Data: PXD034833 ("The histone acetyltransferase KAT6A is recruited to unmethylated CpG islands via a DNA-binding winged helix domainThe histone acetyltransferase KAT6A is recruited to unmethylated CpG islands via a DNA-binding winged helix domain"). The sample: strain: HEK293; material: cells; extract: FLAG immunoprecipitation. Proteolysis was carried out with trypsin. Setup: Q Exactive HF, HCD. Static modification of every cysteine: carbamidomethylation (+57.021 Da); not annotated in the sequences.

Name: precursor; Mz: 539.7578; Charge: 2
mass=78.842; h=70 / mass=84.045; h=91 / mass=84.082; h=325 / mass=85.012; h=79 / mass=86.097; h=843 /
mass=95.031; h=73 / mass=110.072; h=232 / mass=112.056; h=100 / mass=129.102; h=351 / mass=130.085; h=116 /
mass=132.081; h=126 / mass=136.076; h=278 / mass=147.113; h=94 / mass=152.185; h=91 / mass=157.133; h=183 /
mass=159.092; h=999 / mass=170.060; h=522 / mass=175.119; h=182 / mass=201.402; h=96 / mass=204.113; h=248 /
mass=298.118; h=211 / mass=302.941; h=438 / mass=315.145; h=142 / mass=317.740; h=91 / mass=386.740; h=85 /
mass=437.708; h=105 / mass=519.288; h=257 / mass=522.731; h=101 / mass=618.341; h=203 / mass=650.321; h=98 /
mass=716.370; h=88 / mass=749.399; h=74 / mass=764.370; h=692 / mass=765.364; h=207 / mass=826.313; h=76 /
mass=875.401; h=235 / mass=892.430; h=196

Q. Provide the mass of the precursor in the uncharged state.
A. Result 1077.501 Da; calc: (m/z − 1.00728) × 2.

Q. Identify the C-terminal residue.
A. Arginine (R).

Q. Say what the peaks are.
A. 175.119 (y1 +R), 519.288 (y5), 650.321 (y6 +M), 764.370 (y7 +N), 892.430 (y8 +Q), 315.145 (b2 +WQ), 875.401 (y8-17), 437.708 (y8-18^2), 298.118 (b2-17), 84.045 (immonium Q-17), 159.092 (immonium W)

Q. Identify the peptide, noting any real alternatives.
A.
#1 WQNMGTSVR: 0.99

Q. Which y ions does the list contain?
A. y1, y5, y6, y7 and y8.